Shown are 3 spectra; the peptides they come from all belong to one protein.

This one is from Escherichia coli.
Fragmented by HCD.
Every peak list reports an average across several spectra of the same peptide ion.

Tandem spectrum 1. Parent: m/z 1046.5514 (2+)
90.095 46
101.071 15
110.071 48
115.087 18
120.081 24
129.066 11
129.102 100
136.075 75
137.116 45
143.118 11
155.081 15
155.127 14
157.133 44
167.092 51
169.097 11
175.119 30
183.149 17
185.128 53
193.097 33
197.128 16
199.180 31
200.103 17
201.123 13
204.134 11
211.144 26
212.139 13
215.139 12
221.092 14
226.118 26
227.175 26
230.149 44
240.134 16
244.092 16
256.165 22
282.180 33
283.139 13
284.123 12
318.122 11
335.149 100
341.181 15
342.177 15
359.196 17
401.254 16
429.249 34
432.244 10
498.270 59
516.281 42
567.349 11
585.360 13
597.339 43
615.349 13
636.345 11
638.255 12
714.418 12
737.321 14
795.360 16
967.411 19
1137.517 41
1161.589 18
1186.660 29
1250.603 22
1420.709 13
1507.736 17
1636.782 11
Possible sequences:
* LLTKESGLLGLTEVTSDC[Carbamidomethyl]R	0.99
Assigned peaks: 175.119 is y_1+, 335.149 is y_2+, 638.255 is y_5+, 737.321 is y_6+, 967.411 is y_8+, 1137.517 is y_10+, 1250.603 is y_11+, 1420.709 is y_13+, 1507.736 is y_14+, 1636.782 is y_15+, 227.175 is b_2+, 585.360 is b_5+, 318.122 is y_2-NH3+, 567.349 is b_5-H2O+, 199.180 is a_2+, 341.181 is internal-TKE-H2O, 359.196 is internal-TKE

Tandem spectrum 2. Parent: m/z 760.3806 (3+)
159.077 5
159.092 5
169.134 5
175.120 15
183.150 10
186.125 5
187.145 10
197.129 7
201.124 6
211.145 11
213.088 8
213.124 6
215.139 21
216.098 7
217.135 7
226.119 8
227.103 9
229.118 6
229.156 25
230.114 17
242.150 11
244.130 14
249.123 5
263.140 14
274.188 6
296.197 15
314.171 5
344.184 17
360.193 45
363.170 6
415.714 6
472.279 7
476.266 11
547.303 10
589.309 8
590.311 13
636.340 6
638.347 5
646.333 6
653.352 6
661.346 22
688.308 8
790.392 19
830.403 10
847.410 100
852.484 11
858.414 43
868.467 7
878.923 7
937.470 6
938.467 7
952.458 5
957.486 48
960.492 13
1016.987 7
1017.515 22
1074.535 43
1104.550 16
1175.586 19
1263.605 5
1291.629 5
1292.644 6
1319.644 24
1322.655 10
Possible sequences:
* MDGRLDAVVFTGGIGENAAMVR	0.99
Assigned peaks: 175.120 is y_1+, 274.188 is y_2+, 476.266 is y_4+, 547.303 is y_5+, 661.346 is y_6+, 790.392 is y_7+, 847.410 is y_8+, 960.492 is y_9+, 1017.515 is y_10+, 1074.535 is y_11+, 1175.586 is y_12+, 1322.655 is y_13+, 688.308 is b_6+, 858.414 is b_8+, 957.486 is b_9+, 1104.550 is b_10+, 1319.644 is b_13+, 159.077 is internal-TG, 201.124 is internal-LD-CO, 216.098 is internal-TGG, 229.118 is internal-LD, 249.123 is internal-FT, 363.170 is internal-FTGG

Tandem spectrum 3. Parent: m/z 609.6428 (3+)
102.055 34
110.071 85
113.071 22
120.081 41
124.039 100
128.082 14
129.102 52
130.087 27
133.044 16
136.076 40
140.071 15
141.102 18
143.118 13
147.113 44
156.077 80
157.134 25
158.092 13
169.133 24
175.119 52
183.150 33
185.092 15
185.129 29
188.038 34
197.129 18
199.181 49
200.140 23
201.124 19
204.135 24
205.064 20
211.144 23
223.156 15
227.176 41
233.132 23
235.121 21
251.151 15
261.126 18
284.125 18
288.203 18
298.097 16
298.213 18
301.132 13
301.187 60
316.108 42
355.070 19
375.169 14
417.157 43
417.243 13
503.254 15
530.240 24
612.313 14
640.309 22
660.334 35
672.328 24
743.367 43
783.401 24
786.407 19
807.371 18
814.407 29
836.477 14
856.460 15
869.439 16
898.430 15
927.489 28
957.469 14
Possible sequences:
* M[Oxidation]LNKPVEELNIITC[Carbamidomethyl]H	0.99
Assigned peaks: 156.077 is y_1+, 316.108 is y_2+, 417.157 is y_3+, 530.240 is y_4+, 261.126 is b_2+, 375.169 is b_3+, 957.469 is b_8+, 298.097 is y_2-H2O+, 197.129 is b_2-CH4SO+, 233.132 is a_2+, 102.055 is immonium E, 110.071 is immonium H, 133.044 is immonium C(cam)

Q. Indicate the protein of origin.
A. Acetate kinase (ackA, P0A6A3).

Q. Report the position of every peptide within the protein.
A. MLNKPVEELNIITCH (196-210), LLTKESGLLGLTEVTSDCR (269-287), MDGRLDAVVFTGGIGENAAMVR (321-342).

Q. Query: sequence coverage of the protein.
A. They cover 14% of the protein, 56 of its 400 residues.